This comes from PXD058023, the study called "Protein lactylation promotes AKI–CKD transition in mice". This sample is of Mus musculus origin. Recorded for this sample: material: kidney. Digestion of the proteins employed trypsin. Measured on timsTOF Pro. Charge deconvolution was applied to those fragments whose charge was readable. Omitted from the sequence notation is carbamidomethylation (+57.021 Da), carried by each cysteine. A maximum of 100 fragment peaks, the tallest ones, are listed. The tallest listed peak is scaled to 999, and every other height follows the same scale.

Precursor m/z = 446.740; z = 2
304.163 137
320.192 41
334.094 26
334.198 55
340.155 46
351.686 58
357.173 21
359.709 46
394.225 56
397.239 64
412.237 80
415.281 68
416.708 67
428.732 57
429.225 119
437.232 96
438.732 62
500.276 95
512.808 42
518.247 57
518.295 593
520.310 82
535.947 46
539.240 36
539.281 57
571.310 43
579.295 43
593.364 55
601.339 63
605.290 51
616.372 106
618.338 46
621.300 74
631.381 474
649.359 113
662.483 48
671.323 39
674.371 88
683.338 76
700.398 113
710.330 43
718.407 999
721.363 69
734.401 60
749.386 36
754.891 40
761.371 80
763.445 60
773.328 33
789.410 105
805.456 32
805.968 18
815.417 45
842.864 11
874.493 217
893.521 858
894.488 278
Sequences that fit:
1) SSSLK[+86.0368]ER (90%)
Theoretical neutral mass: 891.4662 Da; Backbone bonds with an ion: 5 of 6; Source protein: LIM domain and actin-binding protein 1 (Lima1, Q9ERG0); Protein's organism: Mus musculus
Peaks accounted for: 304.163 y2; 518.295 y3; 631.381 y4; 718.407 y5; 359.709 y5^2+; 805.456 y6; 700.398 y5-18; 394.225 y6-18^2+; 357.173 b4-18; 571.310 b5-18